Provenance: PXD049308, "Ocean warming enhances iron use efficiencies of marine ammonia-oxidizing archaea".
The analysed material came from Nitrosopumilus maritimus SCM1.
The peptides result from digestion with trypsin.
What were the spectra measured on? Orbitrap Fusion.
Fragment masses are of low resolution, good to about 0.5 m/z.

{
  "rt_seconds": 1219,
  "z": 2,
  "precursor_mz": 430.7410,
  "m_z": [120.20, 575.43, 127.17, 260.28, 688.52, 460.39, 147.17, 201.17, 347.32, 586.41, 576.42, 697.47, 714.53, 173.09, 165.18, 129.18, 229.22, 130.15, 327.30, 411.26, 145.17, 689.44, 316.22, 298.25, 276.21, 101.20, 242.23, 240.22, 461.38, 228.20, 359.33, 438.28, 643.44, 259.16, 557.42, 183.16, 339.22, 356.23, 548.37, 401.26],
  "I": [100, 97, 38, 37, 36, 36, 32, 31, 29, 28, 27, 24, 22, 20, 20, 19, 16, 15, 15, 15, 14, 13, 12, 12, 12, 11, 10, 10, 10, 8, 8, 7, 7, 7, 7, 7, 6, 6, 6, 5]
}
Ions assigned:
mz,ion
147.17,y1
260.28,y2
347.32,y3
460.39,y4
575.43,y5
688.52,y6
173.09,b2
401.26,b4
714.53,b7
129.18,y1-H2O
242.23,y2-H2O
557.42,y5-H2O
145.17,a2
461.38,y4 M+1
576.42,y5 M+1
689.44,y6 M+1
Top candidate: GDIDLSLK
Certainty: confident, 99%
Modifications: none
Theoretical neutral mass: 859.4651 Da
Precursor mass error: +2.7 ppm
Explained intensity: 49%
Bonds covered: 6 of 7
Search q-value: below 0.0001
Source protein: Translation initiation factor 2 subunit alpha (Nmar_0077, A9A116)
Species: Nitrosopumilus maritimus
Precursor neutral mass: 859.467 Da